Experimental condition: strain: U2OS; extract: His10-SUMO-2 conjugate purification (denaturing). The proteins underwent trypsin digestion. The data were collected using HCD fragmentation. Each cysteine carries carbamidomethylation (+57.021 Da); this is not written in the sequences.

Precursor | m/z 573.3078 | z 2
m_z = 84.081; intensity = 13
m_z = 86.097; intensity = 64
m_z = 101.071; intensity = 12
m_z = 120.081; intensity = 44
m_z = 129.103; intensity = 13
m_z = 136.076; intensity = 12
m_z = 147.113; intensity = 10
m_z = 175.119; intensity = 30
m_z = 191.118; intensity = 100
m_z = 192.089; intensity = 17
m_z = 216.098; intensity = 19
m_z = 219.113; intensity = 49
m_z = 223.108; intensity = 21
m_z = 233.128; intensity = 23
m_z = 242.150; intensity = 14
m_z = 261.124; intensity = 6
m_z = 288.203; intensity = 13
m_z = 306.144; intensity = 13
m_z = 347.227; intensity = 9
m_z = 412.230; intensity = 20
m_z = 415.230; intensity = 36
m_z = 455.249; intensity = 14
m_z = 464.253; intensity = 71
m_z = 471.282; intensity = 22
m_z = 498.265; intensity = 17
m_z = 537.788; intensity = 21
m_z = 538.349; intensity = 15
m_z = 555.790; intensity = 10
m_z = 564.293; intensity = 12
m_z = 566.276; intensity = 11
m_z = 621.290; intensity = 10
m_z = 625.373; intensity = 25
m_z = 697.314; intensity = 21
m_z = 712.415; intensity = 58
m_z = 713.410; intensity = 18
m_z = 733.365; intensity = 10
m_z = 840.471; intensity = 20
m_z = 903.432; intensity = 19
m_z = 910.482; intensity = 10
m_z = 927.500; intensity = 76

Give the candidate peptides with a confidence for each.
* AFSQSSHLLR	secure

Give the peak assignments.
mz,ion
86.097,imm(L/I)
101.071,imm(Q)
120.081,imm(F)
175.119,y1
191.118,a2
216.098,int(SQ)
219.113,b2
288.203,y2
306.144,b3
455.249,y8-H2O^2+
464.253,y8^2+
537.788,y9^2+
538.349,y4
625.373,y5
712.415,y6
840.471,y7
910.482,y8-NH3
927.500,y8